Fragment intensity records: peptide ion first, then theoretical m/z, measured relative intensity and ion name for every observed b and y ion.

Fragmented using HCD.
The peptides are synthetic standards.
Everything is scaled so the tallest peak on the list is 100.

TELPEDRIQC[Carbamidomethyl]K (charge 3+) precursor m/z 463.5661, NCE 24
523.258  100 (y8 2+)
579.800  86 (y9 2+)
231.098  38 (b2)
644.322  11 (y10 2+)
344.182  4 (b3)
410.211  3 (y6 2+)
307.143  2 (y2)
474.732  2 (y7 2+)

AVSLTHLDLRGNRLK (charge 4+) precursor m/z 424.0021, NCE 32
428.777  100 (y7 2+)
661.886  58 (y11 2+)
611.362  28 (y10 2+)
542.833  20 (y9 2+)
407.911  13 (y10 3+)
441.593  11 (y11 3+)
508.299  11 (y13 3+)
171.113  9 (b2)
486.291  7 (y8 2+)
761.944  6 (y13 2+)
718.428  5 (y12 2+)
479.288  4 (y12 3+)
587.362  4 (y5)
147.113  2 (y1)
856.548  2 (y7)

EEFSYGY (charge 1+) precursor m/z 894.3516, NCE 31
259.092  100 (b2)
239.103  24 (y2)
406.161  17 (b3)
402.166  16 (y3)
182.081  13 (y1)
493.193  7 (b4)

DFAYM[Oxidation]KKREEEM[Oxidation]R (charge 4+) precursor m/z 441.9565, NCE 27
501.575  100 (y11 3+)
477.895  21 (y10 3+)
550.597  7 (y12 3+)
263.103  6 (b2)
433.195  4 (y6 2+)
561.290  4 (y8 2+)
634.808  4 (y9 2+)
423.541  3 (y9 3+)
497.243  3 (y7 2+)
322.154  2 (y2)

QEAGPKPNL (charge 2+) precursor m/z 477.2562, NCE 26
696.404  100 (y7)
625.367  58 (y6)
343.198  52 (y3)
568.345  41 (y5)
258.108  33 (b2)
411.709  27 (b8 2+)
132.102  21 (y1)
329.146  12 (b3)
825.446  12 (y8)
284.676  11 (y5 2+)
348.706  9 (y7 2+)
246.145  8 (y2)
313.187  5 (y6 2+)
471.293  5 (y4)
611.315  3 (b6)
386.167  2 (b4)

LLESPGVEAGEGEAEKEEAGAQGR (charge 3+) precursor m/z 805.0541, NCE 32
985.956  100 (y20 2+)
227.175  65 (b2)
859.385  33 (y17 2+)
794.864  32 (y16 2+)
1029.472  32 (y21 2+)
175.119  30 (y1)
937.430  28 (y19 2+)
688.337  26 (y7)
559.295  22 (y6)
817.380  21 (y8)
945.475  21 (y9)
759.345  20 (y15 2+)
1093.993  20 (y22 2+)
232.140  15 (y2)
488.258  15 (y5)
1145.555  15 (y11)
1331.619  15 (y13)
1517.683  15 (y15)
356.218  14 (b3)
908.919  14 (y18 2+)
666.313  13 (y13 2+)
1074.517  11 (y10)
473.241  8 (y9 2+)
1588.720  8 (y16)
360.199  6 (y3)
443.250  6 (b4)
1460.661  5 (y14)
1717.762  5 (y17)
431.236  4 (y4)
573.281  4 (y11 2+)
1027.482  4 (b21 2+)
1091.511  4 (b22 2+)
1274.597  4 (y12)
730.834  3 (y14 2+)
953.494  3 (b10)
963.452  3 (b19 2+)
1150.536  3 (y23 2+)

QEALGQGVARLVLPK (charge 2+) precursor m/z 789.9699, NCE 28
244.166  100 (y2)
1335.774  75 (b13)
357.250  24 (y3)
1137.710  22 (y11)
147.113  20 (y1)
1222.690  20 (b12)
661.419  15 (y13 2+)
329.146  11 (b3)
952.630  11 (y9)
611.849  9 (b12 2+)
668.391  8 (b13 2+)
258.108  7 (b2)
562.315  7 (b11 2+)
796.540  7 (y7)
1321.831  6 (y13)
442.230  5 (b4)
1080.689  5 (y10)
1250.794  5 (y12)
625.901  4 (y12 2+)
505.773  3 (b10 2+)

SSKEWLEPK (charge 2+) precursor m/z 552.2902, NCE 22
244.166  100 (y2)
465.258  69 (y7 2+)
860.415  61 (b7)
801.414  40 (y6)
672.372  24 (y5)
508.774  19 (y8 2+)
731.372  14 (b6)
432.209  13 (b4)
373.208  12 (y3)
929.509  10 (y7)
303.166  9 (b3)
486.292  9 (y4)
618.288  7 (b5)
175.071  6 (b2)
147.113  3 (y1)
957.468  1 (b8)

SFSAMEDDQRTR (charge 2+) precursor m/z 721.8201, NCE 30
560.326  100 (y4)
604.770  57 (y10 2+)
235.108  46 (b2)
675.353  35 (y5)
175.119  28 (y1)
395.694  28 (y6 2+)
322.140  25 (b3)
561.254  23 (y9 2+)
393.177  20 (b4)
883.314  18 (b8)
276.167  14 (y2)
525.735  14 (y8 2+)
678.304  12 (y11 2+)
790.380  12 (y6)
919.423  12 (y7)
524.217  11 (b5)
1268.521  11 (b11)
768.287  10 (b7)
1167.474  10 (b10)
1050.463  9 (y8)
653.260  8 (b6)
1208.532  6 (y10)
460.215  4 (y7 2+)
432.268  3 (y3)
1121.500  3 (y9)

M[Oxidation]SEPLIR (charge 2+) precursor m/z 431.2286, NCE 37
498.340  100 (y4)
175.119  29 (y1)
249.674  23 (y4 2+)
401.287  20 (y3)
288.203  14 (y2)
714.414  13 (y6)
235.075  12 (b2)
627.382  10 (y5)
364.117  4 (b3)

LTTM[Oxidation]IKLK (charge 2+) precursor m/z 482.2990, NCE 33
749.459  100 (y6)
147.113  67 (y1)
850.507  67 (y7)
215.139  51 (b2)
425.757  42 (y7 2+)
375.233  35 (y6 2+)
388.292  33 (y3)
501.376  33 (y4)
648.411  33 (y5)
260.197  28 (y2)
704.401  14 (b6)
463.222  12 (b4)
324.709  5 (y5 2+)
576.306  5 (b5)
817.485  5 (b7)